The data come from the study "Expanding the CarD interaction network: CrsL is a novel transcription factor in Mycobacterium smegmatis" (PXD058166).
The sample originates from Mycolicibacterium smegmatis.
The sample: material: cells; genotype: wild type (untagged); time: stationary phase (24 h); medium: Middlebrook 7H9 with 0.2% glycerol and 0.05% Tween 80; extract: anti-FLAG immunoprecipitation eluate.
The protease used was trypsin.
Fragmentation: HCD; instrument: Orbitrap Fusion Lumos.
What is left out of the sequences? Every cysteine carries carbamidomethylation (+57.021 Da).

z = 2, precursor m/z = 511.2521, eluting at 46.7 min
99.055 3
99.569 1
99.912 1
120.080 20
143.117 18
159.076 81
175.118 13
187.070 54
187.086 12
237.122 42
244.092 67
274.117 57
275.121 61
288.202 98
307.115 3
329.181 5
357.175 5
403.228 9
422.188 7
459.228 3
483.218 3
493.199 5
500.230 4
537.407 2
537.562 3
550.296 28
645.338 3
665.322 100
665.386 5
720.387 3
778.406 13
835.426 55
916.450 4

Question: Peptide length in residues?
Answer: It has 9 residues.

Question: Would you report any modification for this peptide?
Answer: No.

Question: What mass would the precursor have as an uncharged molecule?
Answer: 1020.490 Da = 2 × (m/z − 1.00728).

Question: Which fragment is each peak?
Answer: [(120.080, "imm(F)"), (159.076, "a2"), (175.118, "y1"), (187.070, "b2"), (244.092, "b3"), (288.202, "y2"), (329.181, "a4"), (357.175, "b4"), (403.228, "y3"), (550.296, "y4"), (665.322, "y5"), (778.406, "y6"), (835.426, "y7")]

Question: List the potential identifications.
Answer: DAGLDFDIR
Confidence in the match: 99%

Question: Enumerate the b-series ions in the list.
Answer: b2, b3 and b4.

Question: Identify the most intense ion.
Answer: m/z 665.322 is identified as y5, representing the last 5 residues (DFDIR), charge 1+.